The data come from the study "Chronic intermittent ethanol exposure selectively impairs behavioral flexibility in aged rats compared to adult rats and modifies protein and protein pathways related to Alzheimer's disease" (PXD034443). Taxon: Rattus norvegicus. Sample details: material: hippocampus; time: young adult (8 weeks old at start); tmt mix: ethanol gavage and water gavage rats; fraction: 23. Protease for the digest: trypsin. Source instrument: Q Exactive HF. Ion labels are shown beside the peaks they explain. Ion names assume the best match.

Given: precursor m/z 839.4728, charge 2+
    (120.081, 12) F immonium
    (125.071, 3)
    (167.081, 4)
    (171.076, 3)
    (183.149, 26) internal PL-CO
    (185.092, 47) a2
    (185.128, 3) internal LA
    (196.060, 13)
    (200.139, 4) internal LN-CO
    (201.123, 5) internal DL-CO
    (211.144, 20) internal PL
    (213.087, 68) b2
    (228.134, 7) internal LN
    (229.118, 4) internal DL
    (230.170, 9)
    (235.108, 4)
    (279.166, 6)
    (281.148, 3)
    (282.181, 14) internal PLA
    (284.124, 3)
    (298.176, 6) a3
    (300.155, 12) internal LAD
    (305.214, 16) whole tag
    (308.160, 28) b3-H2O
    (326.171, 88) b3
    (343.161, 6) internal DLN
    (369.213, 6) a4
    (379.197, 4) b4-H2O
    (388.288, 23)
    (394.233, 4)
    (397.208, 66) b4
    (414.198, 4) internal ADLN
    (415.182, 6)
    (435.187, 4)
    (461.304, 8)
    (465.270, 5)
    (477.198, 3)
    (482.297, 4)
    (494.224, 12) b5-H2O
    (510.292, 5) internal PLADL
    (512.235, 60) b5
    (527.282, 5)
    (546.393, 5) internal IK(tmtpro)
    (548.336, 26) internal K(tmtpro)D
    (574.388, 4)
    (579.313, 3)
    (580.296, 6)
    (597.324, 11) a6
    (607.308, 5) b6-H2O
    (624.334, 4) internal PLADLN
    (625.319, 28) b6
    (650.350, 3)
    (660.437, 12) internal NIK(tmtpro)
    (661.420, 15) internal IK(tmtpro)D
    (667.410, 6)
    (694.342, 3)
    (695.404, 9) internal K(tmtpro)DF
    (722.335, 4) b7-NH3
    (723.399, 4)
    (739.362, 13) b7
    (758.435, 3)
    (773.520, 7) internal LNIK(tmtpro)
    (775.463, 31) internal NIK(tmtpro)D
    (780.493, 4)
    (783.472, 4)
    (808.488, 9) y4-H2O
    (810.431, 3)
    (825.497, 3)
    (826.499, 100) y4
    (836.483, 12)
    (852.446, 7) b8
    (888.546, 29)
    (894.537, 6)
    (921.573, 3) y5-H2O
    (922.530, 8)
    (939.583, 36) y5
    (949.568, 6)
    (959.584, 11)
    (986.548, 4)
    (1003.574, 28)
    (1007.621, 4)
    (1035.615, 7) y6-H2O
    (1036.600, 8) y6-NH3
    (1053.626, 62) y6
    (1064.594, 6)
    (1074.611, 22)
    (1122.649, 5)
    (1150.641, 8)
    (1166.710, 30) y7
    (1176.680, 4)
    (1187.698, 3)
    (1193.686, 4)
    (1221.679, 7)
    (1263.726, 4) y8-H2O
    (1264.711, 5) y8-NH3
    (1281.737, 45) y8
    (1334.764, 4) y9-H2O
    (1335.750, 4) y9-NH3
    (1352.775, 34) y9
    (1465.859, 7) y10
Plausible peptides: {"DPLADLNIK(tmtpro)DFL": "99%"}
Mods: a TMTpro tag on K9
Elemental formula: C71[13C]7H125N15[15N]2O23
Share of listed intensity explained: 77%
Protein match: Clathrin coat assembly protein AP180 (Snap91, Q05140)
Position in protein: 904-915
Organism: Rattus norvegicus